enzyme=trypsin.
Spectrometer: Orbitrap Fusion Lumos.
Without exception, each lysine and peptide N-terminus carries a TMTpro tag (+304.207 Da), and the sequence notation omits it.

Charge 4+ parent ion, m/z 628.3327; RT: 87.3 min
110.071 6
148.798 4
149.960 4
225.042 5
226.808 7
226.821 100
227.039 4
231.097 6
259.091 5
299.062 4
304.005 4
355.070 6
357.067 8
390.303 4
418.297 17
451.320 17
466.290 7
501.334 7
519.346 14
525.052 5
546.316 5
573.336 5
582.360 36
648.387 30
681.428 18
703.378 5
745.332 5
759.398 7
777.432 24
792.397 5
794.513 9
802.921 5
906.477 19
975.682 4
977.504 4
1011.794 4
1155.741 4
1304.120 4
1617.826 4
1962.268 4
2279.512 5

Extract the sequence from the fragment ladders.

The precursor m/z of 628.3327 at charge 4+ translates to a neutral mass of 2509.302 Da.

Reading the y ions from the C-terminus, with water plus a proton (19.018) as the start:
y1 451.320: +432.302 = K(+304.21)
y2 582.360: +131.040 = M
y3 681.428: +99.068 = V
y4 794.513: +113.085 = L/I
Last y ion to MH+: 1715.80 = a gap of unknown composition

b fragments, read from the N-terminus, starting with one proton (1.007):
b1 418.297: +417.290 = L/I with the terminal +304.21
b2 519.346: +101.049 = T
b3 648.387: +129.041 = E
b4 777.432: +129.045 = maybe E
b5 906.477: +129.045 = E
b6 977.504: +71.027 = A

Joining the ladders at b 977.504 and y 794.513: 739.30 = a gap of unknown composition

So far the sequence reads LTE{129.045}EA{739.30}LVMK, with masses in place of the unread parts. Read L as L or I.

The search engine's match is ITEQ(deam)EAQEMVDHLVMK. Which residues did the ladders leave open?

129.045 Da is Q(deam), whose residues add up to 129.043.
739.30 Da is QEMVDH, whose residues add up to 739.296.
The whole peptide comes to 2509.305 Da, against 2509.302 measured.

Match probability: 99%
Assignments:
y1	451.32
y2	582.36
y3	681.43
y4	794.51
y5²⁺	466.29
y7²⁺	573.34
y9²⁺	703.38
y11²⁺	802.92
b1	418.30
b2	519.35
b3	648.39
b4	777.43
b5	906.48
b6	977.50
b2-H2O	501.33
a1	390.30
internal-TE	231.10
internal-EQ(deam)	259.09
Imm-H	110.07